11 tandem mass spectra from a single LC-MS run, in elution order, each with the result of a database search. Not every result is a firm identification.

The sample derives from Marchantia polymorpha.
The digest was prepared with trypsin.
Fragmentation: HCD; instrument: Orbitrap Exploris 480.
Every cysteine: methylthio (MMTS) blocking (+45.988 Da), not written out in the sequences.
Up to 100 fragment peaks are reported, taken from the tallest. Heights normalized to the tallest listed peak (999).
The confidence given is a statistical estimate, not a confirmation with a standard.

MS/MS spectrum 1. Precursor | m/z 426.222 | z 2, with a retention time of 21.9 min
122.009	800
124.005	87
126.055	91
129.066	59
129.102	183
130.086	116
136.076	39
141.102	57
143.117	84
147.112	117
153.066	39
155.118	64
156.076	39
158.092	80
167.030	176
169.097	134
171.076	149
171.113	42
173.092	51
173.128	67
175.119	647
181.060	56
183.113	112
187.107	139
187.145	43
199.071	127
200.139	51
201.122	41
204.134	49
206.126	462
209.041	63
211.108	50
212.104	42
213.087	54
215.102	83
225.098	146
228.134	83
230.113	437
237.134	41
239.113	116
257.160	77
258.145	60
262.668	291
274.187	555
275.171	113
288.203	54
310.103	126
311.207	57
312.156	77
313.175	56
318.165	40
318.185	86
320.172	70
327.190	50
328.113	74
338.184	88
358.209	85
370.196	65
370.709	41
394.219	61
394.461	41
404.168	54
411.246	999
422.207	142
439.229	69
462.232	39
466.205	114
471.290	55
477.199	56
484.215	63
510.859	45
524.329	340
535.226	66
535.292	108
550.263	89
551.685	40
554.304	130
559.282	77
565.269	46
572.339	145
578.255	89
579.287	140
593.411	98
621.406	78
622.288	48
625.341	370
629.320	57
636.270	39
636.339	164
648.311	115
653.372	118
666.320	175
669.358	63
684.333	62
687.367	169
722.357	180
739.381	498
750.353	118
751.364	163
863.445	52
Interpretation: E(-18.01)SELHVR
Estimated confidence: 0.75
Not ruled out: ES(-18.01)ELHVR 0.15
Annotation (top candidate):
m/z 175.12: y1
m/z 274.19: y2
m/z 411.25: y3
m/z 524.33: y4
m/z 262.67: y4 2+
m/z 653.37: y5
m/z 327.19: y5 2+
m/z 370.71: y6 2+
m/z 199.07: b2
m/z 328.11: b3
m/z 578.26: b5
m/z 158.09: y1-NH3
m/z 257.16: y2-NH3
m/z 394.22: y3-NH3
m/z 636.34: y5-NH3
m/z 318.19: y5-H2O 2+
m/z 181.06: b2-H2O
m/z 310.10: b3-H2O
m/z 171.08: a2
m/z 550.26: a5

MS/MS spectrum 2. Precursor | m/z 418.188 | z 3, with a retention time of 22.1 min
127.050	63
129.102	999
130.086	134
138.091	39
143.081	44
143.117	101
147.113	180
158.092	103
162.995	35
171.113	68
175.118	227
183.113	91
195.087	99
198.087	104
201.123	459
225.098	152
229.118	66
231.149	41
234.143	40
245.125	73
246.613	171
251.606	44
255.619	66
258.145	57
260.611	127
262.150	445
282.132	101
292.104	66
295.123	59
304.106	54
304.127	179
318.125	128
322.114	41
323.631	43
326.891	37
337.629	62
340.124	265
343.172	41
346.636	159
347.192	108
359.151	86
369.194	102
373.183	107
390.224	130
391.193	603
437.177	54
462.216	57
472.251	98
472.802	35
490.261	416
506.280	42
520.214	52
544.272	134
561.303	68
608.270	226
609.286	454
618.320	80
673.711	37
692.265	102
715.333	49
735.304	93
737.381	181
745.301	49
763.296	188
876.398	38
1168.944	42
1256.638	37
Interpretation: HSDPT(-18.01)DGAVESR
Estimated confidence: 0.55
Not ruled out: HSDPTD(-18.01)GAVESR 0.35
Annotation (top candidate):
m/z 175.12: y1
m/z 262.15: y2
m/z 391.19: y3
m/z 490.26: y4
m/z 561.30: y5
m/z 618.32: y6
m/z 225.10: b2
m/z 340.12: b3
m/z 437.18: b4
m/z 520.21: b5
m/z 260.61: b5 2+
m/z 318.13: b6 2+
m/z 692.27: b7
m/z 346.64: b7 2+
m/z 763.30: b8
m/z 158.09: y1-NH3
m/z 245.13: y2-NH3
m/z 373.18: y3-H2O
m/z 472.25: y4-H2O
m/z 544.27: y5-NH3
m/z 715.33: y7-H2O
m/z 322.11: b3-H2O
m/z 251.61: b5-H2O 2+
m/z 337.63: b7-H2O 2+
m/z 735.30: a8
m/z 143.12: int(AV-CO)
m/z 171.11: int(AV)
m/z 201.12: int(VE-CO)
m/z 229.12: int(VE)

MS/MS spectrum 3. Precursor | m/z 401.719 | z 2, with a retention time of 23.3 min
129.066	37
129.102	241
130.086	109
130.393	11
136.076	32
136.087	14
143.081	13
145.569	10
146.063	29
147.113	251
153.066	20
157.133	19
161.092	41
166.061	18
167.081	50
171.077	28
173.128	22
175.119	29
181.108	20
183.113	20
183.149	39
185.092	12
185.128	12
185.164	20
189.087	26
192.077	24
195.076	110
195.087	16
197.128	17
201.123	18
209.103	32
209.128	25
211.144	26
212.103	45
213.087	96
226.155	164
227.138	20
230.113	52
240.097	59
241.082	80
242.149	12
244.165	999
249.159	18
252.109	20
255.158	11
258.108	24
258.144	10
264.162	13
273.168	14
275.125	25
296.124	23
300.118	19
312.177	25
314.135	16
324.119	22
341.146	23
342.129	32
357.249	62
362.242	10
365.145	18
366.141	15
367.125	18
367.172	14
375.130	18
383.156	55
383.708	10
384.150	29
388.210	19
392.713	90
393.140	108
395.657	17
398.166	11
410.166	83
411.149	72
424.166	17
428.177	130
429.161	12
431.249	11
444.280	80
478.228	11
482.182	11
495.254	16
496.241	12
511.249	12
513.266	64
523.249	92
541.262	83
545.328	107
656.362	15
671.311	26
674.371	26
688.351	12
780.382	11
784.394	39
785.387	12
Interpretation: QETSIPK
Estimated confidence: 0.99
Not ruled out: none in contention
Annotation:
m/z 147.11: y1
m/z 244.17: y2
m/z 357.25: y3
m/z 444.28: y4
m/z 545.33: y5
m/z 273.17: y5 2+
m/z 674.37: y6
m/z 258.11: b2
m/z 129.10: y1-H2O
m/z 130.09: y1-NH3
m/z 226.16: y2-H2O
m/z 227.14: y2-NH3
m/z 264.16: y5-H2O 2+
m/z 656.36: y6-H2O
m/z 240.10: b2-H2O
m/z 241.08: b2-NH3
m/z 341.15: b3-H2O
m/z 342.13: b3-NH3
m/z 428.18: b4-H2O
m/z 429.16: b4-NH3
m/z 541.26: b5-H2O
m/z 230.11: a2
m/z 392.71: parent-H2O 2+
m/z 161.09: int(TS-CO)
m/z 171.08: int(TS-H2O)
m/z 173.13: int(SI-CO)
m/z 183.11: int(SI-H2O)
m/z 183.15: int(IP-CO)
m/z 189.09: int(TS)
m/z 201.12: int(SI)
m/z 211.14: int(IP)

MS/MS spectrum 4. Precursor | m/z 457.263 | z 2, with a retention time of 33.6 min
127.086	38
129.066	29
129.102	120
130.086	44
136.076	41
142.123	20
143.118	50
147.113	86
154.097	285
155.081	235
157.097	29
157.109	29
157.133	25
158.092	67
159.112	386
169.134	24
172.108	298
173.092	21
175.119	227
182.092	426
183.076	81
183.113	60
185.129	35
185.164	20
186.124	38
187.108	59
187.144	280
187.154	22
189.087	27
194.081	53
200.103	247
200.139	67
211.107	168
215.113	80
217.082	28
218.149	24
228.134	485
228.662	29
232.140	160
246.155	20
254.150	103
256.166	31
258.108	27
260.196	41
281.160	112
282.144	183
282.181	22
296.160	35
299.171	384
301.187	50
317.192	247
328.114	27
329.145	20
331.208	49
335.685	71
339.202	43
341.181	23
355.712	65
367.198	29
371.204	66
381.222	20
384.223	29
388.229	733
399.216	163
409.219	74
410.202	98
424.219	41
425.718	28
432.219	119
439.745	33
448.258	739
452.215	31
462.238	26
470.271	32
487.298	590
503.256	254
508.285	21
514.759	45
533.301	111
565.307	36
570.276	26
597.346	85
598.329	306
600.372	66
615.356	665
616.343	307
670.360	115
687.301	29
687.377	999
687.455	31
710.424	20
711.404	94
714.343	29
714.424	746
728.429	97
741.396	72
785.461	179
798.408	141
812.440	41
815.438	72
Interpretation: QAVQVGVGR
Estimated confidence: 0.99
Not ruled out: none in contention
Annotation:
m/z 175.12: y1
m/z 232.14: y2
m/z 331.21: y3
m/z 388.23: y4
m/z 487.30: y5
m/z 615.36: y6
m/z 714.42: y7
m/z 785.46: y8
m/z 200.10: b2
m/z 299.17: b3
m/z 157.11: y1-H2O
m/z 158.09: y1-NH3
m/z 215.11: y2-NH3
m/z 371.20: y4-NH3
m/z 470.27: y5-NH3
m/z 598.33: y6-NH3
m/z 182.09: b2-H2O
m/z 183.08: b2-NH3
m/z 281.16: b3-H2O
m/z 282.14: b3-NH3
m/z 409.22: b4-H2O
m/z 410.20: b4-NH3
m/z 508.29: b5-H2O
m/z 565.31: b6-H2O
m/z 172.11: a2
m/z 448.26: parent-H2O 2+
m/z 129.10: int(VG-CO)
m/z 157.10: int(VG)
m/z 200.14: int(VQ-CO)
m/z 228.13: int(VQ)
m/z 256.17: int(VGV)
m/z 384.22: int(VQVG)

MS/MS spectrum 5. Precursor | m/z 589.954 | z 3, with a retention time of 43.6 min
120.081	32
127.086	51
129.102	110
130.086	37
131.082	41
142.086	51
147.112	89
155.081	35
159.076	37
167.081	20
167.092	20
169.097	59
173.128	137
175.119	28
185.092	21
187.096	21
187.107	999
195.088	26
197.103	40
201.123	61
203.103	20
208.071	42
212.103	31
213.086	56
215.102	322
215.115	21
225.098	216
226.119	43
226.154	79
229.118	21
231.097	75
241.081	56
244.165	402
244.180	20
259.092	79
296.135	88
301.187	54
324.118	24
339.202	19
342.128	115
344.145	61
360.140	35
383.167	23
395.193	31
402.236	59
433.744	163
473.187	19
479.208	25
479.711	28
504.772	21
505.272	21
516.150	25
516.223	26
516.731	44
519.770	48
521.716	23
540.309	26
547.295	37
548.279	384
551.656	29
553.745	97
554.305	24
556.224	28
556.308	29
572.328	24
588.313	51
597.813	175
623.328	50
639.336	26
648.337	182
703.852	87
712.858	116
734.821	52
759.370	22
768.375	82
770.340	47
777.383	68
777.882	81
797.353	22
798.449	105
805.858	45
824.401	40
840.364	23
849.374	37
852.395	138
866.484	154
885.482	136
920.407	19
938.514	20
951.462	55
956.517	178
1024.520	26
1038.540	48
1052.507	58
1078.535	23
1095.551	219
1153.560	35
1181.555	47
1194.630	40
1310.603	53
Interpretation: DVEETVGGN(+0.98)GPRPSGAPK
Estimated confidence: 0.98
Not ruled out: none in contention
Annotation:
m/z 147.11: y1
m/z 244.17: y2
m/z 556.31: y6
m/z 866.48: y9
m/z 433.74: y9 2+
m/z 1038.54: y11
m/z 519.77: y11 2+
m/z 1095.55: y12
m/z 548.28: y12 2+
m/z 1194.63: y13
m/z 597.81: y13 2+
m/z 648.34: y14 2+
m/z 712.86: y15 2+
m/z 777.38: y16 2+
m/z 215.10: b2
m/z 344.15: b3
m/z 473.19: b4
m/z 129.10: y1-H2O
m/z 130.09: y1-NH3
m/z 226.15: y2-H2O
m/z 1078.54: y12-NH3
m/z 639.34: y14-H2O 2+
m/z 703.85: y15-H2O 2+
m/z 768.38: y16-H2O 2+
m/z 556.22: b5-H2O
m/z 187.11: a2
m/z 127.09: int(GP-CO)
m/z 155.08: int(GP)
m/z 167.08: int(PS-H2O)
m/z 169.10: int(AP)
m/z 173.13: int(TV-CO)
m/z 185.09: int(PS)
m/z 201.12: int(TV)
m/z 203.10: int(ET-CO)
m/z 213.09: int(ET-H2O)
m/z 226.12: int(GAP)
m/z 229.12: int(VE)
m/z 231.10: int(ET)
m/z 241.08: int(EE-H2O)
m/z 259.09: int(EE)
m/z 342.13: int(EET-H2O)
m/z 360.14: int(EET)
m/z 777.88: y16 2+ isotope

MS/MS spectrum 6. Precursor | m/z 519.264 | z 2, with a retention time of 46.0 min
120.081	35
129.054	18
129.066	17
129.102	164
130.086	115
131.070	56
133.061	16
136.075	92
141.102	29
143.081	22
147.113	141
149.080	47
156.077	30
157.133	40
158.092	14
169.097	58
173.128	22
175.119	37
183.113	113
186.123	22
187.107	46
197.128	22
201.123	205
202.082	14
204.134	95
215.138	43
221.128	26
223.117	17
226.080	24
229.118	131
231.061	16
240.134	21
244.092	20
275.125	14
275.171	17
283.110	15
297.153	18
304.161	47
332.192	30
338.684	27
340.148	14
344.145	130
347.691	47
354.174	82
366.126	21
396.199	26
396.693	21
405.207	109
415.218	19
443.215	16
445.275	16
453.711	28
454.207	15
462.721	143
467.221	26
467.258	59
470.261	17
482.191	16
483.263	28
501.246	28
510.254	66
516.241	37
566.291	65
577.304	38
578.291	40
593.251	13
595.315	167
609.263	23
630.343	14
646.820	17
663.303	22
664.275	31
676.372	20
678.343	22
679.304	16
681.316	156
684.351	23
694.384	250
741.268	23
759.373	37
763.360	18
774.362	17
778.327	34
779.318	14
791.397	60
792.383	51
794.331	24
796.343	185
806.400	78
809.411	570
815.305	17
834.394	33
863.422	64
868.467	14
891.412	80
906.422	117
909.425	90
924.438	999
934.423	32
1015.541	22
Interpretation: no confident match

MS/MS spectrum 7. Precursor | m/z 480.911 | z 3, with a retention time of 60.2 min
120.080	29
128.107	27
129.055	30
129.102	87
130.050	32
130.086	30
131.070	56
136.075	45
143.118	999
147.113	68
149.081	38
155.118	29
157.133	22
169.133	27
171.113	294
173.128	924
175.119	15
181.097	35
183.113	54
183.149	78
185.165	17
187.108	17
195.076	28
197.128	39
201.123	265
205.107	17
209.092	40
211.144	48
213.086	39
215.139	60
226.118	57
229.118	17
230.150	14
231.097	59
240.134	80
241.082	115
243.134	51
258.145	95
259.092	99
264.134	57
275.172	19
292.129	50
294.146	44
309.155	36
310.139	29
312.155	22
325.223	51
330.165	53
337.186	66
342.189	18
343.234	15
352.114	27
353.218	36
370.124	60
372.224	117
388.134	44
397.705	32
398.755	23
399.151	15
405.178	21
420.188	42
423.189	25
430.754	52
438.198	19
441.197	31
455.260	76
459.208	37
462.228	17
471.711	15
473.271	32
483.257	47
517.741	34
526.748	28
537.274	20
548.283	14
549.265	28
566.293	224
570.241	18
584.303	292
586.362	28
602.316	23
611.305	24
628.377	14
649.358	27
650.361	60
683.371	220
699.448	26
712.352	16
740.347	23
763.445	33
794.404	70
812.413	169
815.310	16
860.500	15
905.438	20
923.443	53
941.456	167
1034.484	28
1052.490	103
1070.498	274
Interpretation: no confident match

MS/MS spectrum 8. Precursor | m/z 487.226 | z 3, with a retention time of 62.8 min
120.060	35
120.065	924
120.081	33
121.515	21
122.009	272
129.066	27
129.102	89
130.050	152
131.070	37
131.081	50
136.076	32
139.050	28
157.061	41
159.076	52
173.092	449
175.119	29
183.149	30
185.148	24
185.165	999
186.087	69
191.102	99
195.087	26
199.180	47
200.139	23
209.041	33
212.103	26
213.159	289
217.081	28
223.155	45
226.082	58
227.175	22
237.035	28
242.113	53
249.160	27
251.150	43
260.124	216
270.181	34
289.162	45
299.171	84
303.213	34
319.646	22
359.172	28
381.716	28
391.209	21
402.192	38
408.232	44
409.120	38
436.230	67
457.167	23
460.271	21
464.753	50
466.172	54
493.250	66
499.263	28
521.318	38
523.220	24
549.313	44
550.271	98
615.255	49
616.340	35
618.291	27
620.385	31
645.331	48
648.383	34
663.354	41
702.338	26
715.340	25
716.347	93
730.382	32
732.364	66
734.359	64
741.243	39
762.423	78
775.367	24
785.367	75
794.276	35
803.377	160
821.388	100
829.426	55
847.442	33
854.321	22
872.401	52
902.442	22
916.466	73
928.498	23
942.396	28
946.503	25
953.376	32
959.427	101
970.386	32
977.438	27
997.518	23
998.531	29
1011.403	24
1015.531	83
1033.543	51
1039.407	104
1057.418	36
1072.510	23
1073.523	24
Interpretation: VLGQLHGGPSSCSAT
Estimated confidence: 0.99
Not ruled out: none in contention
Annotation:
m/z 120.07: y1
m/z 191.10: y2
m/z 213.16: b2
m/z 270.18: b3
m/z 648.38: b6
m/z 762.42: b8
m/z 381.72: b8 2+
m/z 946.50: b10
m/z 1033.54: b11
m/z 173.09: y2-H2O
m/z 260.12: y3-H2O
m/z 409.12: y4-H2O
m/z 794.28: y9-H2O
m/z 466.17: y10-H2O 2+
m/z 615.26: y13-H2O 2+
m/z 928.50: b10-H2O
m/z 464.75: b10-H2O 2+
m/z 1015.53: b11-H2O
m/z 185.17: a2
m/z 620.39: a6
m/z 131.08: int(SA-CO)
m/z 159.08: int(SA)
m/z 186.09: int(GQ)
m/z 195.09: int(HG)
m/z 209.04: int(SC-CO)
m/z 212.10: int(GGP)
m/z 223.16: int(LH-CO)
m/z 237.04: int(SC)
m/z 242.11: int(GPS)
m/z 251.15: int(LH)
m/z 299.17: int(LGQ)
m/z 436.23: int(GQLH)

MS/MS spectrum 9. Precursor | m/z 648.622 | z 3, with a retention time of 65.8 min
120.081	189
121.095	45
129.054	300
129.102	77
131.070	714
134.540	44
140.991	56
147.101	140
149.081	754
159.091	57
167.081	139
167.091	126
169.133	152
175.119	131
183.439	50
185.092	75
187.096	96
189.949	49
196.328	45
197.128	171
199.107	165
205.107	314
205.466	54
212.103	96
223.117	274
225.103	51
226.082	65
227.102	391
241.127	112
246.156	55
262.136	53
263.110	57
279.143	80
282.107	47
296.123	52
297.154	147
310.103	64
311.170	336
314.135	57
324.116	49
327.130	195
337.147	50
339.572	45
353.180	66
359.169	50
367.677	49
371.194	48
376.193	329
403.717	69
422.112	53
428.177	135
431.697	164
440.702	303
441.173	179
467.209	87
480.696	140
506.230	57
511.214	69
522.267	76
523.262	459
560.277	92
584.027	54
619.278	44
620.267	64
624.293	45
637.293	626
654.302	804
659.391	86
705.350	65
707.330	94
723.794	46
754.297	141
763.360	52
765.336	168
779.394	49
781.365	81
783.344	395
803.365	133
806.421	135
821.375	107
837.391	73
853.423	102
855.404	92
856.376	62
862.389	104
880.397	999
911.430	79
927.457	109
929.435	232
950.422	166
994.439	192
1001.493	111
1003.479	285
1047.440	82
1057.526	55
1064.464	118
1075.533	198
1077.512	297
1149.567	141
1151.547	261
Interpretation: PVNPNDPSENPEMFGGSR
Estimated confidence: 0.99
Not ruled out: none in contention
Annotation:
m/z 175.12: y1
m/z 376.19: y4
m/z 523.26: y5
m/z 262.14: y5 2+
m/z 654.30: y6
m/z 783.34: y7
m/z 880.40: y8
m/z 440.70: y8 2+
m/z 994.44: y9
m/z 197.13: b2
m/z 311.17: b3
m/z 522.27: b5
m/z 637.29: b6
m/z 821.38: b8
m/z 950.42: b9
m/z 1064.46: b10
m/z 359.17: y4-NH3
m/z 506.23: y5-NH3
m/z 765.34: y7-H2O
m/z 862.39: y8-H2O
m/z 431.70: y8-H2O 2+
m/z 619.28: b6-H2O
m/z 620.27: b6-NH3
m/z 803.37: b8-H2O
m/z 1047.44: b10-NH3
m/z 169.13: a2
m/z 167.08: int(PS-H2O)
m/z 185.09: int(PS)
m/z 199.11: int(PE-CO)
m/z 212.10: int(NP)
m/z 227.10: int(PE)
m/z 296.12: int(PSE-H2O)
m/z 314.14: int(PSE)
m/z 327.13: int(PND)
m/z 428.18: int(PSEN)
m/z 441.17: int(NPND)
m/z 511.21: int(PNDPS)
m/z 120.08: immonium F

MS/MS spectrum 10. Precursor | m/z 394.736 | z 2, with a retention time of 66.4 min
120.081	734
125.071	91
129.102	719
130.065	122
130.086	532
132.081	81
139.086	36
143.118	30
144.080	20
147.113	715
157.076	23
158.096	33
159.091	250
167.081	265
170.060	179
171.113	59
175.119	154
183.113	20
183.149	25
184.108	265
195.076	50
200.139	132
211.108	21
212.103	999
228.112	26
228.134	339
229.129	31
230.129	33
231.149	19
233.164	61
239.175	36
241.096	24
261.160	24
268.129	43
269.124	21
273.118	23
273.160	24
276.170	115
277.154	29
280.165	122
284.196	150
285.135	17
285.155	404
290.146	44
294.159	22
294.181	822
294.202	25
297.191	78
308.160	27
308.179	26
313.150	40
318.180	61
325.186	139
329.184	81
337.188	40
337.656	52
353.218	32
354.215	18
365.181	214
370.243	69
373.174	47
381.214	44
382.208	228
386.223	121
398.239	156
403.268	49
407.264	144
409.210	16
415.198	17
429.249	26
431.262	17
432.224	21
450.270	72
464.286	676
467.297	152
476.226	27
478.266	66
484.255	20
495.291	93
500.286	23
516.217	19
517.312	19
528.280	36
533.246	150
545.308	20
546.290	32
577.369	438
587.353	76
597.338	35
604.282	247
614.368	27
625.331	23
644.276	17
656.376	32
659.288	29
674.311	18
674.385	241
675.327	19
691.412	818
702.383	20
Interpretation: PNIGLFK
Estimated confidence: 0.99
Not ruled out: none in contention
Annotation:
m/z 147.11: y1
m/z 294.18: y2
m/z 407.26: y3
m/z 464.29: y4
m/z 577.37: y5
m/z 691.41: y6
m/z 212.10: b2
m/z 325.19: b3
m/z 382.21: b4
m/z 495.29: b5
m/z 129.10: y1-H2O
m/z 130.09: y1-NH3
m/z 276.17: y2-H2O
m/z 277.15: y2-NH3
m/z 674.39: y6-NH3
m/z 195.08: b2-NH3
m/z 308.16: b3-NH3
m/z 365.18: b4-NH3
m/z 478.27: b5-NH3
m/z 625.33: b6-NH3
m/z 184.11: a2
m/z 297.19: a3
m/z 354.22: a4
m/z 467.30: a5
m/z 386.22: parent-NH3 2+
m/z 143.12: int(IG-CO)
m/z 171.11: int(IG)
m/z 200.14: int(NI-CO)
m/z 228.13: int(NI)
m/z 233.16: int(LF-CO)
m/z 261.16: int(LF)
m/z 284.20: int(IGL)
m/z 285.16: int(NIG)
m/z 318.18: int(GLF)
m/z 398.24: int(NIGL)
m/z 431.26: int(IGLF)
m/z 120.08: immonium F

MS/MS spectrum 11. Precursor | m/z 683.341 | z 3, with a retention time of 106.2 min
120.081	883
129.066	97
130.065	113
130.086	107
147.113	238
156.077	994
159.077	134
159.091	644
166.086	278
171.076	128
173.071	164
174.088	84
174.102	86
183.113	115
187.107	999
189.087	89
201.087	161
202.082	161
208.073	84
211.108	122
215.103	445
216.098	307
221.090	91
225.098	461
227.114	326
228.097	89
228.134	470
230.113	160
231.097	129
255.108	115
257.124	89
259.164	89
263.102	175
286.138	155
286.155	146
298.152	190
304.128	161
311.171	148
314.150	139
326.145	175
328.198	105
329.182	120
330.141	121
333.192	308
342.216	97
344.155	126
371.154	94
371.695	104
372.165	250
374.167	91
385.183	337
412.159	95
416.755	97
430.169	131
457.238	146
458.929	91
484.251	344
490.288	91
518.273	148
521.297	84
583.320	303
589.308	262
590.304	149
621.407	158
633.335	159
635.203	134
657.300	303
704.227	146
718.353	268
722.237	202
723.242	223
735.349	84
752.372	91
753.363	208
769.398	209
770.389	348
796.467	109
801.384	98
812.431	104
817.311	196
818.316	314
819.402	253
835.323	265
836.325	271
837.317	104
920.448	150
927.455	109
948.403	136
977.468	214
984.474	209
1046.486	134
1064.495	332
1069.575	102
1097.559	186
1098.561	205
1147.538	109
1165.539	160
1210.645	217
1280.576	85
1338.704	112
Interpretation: DVAEQIRN(+0.98)GLLQGSAGASNF
Estimated confidence: 0.85
Not ruled out: none in contention
Annotation:
m/z 166.09: y1
m/z 215.10: b2
m/z 286.14: b3
m/z 812.43: b7
m/z 927.46: b8
m/z 984.47: b9
m/z 1097.56: b10
m/z 1210.65: b11
m/z 1338.70: b12
m/z 263.10: y2-NH3
m/z 187.11: a2
m/z 120.08: immonium F
m/z 1098.56: b10 isotope